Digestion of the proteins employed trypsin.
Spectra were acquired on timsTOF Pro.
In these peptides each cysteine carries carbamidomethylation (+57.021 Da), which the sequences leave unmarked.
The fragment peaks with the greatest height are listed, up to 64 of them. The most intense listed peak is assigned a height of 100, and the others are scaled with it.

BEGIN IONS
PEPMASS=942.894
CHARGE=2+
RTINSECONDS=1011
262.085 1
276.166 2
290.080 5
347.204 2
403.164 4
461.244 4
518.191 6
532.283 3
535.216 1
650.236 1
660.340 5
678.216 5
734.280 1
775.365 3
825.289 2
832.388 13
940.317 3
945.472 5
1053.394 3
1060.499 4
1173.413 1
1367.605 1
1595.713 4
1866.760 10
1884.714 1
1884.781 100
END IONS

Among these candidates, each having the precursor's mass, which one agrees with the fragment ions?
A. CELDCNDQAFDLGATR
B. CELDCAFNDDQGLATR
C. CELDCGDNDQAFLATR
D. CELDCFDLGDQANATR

D (CELDCFDLGDQANATR). Matched ions (b and y): 8 for A, 8 for B, 9 for C and 18 for D.

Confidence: firm, 99%
Fragment annotation: 276.166 y2 | 347.204 y3 | 461.244 y4 | 532.283 y5 | 660.340 y6 | 775.365 y7 | 832.388 y8 | 945.472 y9 | 1060.499 y10 | 1367.605 y12 | 1595.713 y14 | 290.080 b2 | 403.164 b3 | 518.191 b4 | 678.216 b5 | 825.289 b6 | 940.317 b7 | 1053.394 b8 | 262.085 a2 | 1884.781 precursor